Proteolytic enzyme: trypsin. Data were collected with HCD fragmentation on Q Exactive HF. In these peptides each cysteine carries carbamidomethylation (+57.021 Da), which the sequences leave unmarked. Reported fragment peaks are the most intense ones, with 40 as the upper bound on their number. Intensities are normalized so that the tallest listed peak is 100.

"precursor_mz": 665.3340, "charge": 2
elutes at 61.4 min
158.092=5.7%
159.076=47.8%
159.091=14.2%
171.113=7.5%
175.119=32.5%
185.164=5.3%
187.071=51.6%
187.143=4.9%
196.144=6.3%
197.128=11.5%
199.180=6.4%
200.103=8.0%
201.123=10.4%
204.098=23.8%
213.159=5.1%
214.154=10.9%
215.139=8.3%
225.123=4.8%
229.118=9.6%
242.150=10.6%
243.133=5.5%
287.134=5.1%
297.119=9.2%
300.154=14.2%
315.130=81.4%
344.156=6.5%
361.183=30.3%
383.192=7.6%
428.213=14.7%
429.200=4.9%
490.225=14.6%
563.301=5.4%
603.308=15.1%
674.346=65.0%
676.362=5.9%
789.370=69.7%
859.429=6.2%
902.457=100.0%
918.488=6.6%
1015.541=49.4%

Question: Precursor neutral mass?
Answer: That works out to 1328.653 Da: (m/z − 1.00728) × 2.

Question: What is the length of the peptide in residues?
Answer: The peptide is 12 residues long.

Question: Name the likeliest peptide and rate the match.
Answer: DAQIIDALEGER
Reliability: secure
Alternatives: -

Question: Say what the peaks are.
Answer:
* 175.119 = y1
* 361.183 = y3
* 490.225 = y4
* 603.308 = y5
* 674.346 = y6
* 789.370 = y7
* 902.457 = y8
* 1015.541 = y9
* 187.071 = b2
* 315.130 = b3
* 428.213 = b4
* 158.092 = y1-NH3
* 344.156 = y3-NH3
* 563.301 = y10-H2O^2+
* 297.119 = b3-H2O
* 159.076 = a2
* 287.134 = a3
* 200.103 = int AQ
* 201.123 = int ID-CO
* 214.154 = int QI-CO
* 215.139 = int LE-CO
* 225.123 = int LE-H2O
* 229.118 = int ID
* 242.150 = int QI
* 243.133 = int LE
* 300.154 = int IDA
* 429.200 = int DALE

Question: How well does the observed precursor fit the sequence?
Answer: The mass error is -2.8 ppm, as the calculated m/z is 665.3359.

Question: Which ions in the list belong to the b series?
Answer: b2, b3 and b4.